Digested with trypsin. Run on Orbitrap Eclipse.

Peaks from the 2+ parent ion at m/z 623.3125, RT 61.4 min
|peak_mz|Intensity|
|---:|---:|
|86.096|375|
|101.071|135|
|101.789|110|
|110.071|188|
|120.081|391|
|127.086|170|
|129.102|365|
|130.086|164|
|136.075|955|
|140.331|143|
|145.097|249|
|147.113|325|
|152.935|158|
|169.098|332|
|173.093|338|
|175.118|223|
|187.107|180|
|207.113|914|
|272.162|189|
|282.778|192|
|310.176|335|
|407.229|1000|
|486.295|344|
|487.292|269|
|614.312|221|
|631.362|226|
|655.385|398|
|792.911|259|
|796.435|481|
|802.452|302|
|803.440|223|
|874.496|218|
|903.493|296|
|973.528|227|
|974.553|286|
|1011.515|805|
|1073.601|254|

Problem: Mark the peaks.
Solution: 86.096 -> imm. L/I | 101.071 -> imm. Q | 120.081 -> imm. F | 129.102 -> y1-H2O | 130.086 -> y1-NH3 | 136.075 -> imm. Y | 147.113 -> y1 | 207.113 -> a2 | 310.176 -> y2 | 407.229 -> y3 | 614.312 -> p-H2O(2+) | 1011.515 -> y8

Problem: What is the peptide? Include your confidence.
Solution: AYSQFLEPYK (99%)

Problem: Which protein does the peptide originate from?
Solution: 26s proteasome regulatory complex subunit, putative (TGME49_238180, S8GGC2), residues 331 to 340.